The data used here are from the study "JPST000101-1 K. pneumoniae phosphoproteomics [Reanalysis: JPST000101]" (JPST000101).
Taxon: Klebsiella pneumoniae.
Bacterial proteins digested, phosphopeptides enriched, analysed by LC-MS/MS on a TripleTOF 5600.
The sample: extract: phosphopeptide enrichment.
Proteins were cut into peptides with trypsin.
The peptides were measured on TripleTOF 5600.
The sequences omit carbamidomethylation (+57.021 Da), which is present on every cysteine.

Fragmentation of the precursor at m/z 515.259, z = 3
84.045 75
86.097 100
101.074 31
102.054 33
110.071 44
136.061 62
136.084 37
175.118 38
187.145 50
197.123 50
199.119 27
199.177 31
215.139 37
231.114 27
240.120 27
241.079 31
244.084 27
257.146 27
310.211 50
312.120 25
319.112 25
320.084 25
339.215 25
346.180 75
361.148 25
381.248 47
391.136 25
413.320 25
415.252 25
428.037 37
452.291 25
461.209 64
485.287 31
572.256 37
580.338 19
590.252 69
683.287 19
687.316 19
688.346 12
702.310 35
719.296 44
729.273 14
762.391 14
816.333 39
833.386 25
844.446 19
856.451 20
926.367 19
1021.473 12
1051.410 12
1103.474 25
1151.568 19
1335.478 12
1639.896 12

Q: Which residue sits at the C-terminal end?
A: It is arginine (R).

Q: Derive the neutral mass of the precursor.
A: By the relation M = (m/z − 1.00728) × 3, M is 1542.755 Da.

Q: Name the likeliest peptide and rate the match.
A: ITLIAAQNEEDGNR (90%)

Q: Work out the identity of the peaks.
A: Imm-E-H2O 84.045, Imm-L/I 86.097, Imm-E 102.054, y1 175.118, a2 187.145, b2 215.139, b3-H2O 310.211, y3 346.180, y4 461.209, y5 590.252, y6 719.296, y10 1103.474

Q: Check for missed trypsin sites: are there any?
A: Missed cleavages: none.

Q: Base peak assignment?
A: The peak at m/z 86.097 belongs to Imm-L/I, i.e. the immonium ion of leucine or isoleucine.